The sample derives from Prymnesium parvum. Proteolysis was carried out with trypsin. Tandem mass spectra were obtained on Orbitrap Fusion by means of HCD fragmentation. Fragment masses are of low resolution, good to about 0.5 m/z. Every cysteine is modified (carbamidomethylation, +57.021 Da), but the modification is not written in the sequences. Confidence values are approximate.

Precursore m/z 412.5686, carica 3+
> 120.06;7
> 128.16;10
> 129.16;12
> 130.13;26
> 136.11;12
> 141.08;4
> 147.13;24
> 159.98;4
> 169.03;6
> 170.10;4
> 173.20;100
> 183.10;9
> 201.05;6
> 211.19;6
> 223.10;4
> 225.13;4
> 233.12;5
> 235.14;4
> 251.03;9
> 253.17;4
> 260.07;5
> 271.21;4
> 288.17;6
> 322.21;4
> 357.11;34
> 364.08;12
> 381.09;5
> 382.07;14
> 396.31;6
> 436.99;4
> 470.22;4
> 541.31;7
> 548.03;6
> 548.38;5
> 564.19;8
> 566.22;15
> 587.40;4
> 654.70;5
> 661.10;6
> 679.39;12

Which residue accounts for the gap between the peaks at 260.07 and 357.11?
Difference 97.04, in line with proline (P) (residue mass 97.05).

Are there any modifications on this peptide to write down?
No reportable modification.

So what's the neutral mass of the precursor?
Result 1234.684 Da; calc: (m/z − 1.00728) × 3.

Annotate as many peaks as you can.
147.13 is y1 +K, 260.07 is y2 +L, 357.11 is y3 +P, 470.22 is y4 +L, 541.31 is y5 +A, 271.21 is y5++, 396.31 is y7++ +HL, 201.05 is b2 +SI, 129.16 is y1-H2O, 130.13 is y1-NH3, 183.10 is b2-H2O, 564.19 is b5-H2O, 173.20 is a2, 566.22 is y10-NH3++ or y10-H2O++

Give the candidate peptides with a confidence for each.
SIEDHLALPLK
Match confidence: 0.99

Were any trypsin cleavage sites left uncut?
The peptide contains none.

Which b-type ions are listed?
b2.

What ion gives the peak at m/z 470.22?
m/z: 470.22 | Ion: y4 | Description: the last 4 residues (LPLK), charge 1+

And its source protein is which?
Nucleotide-diphospho-sugar transferase domain-containing protein (AB1Y20_006760, A0AB34IYQ3), residues 26 to 36.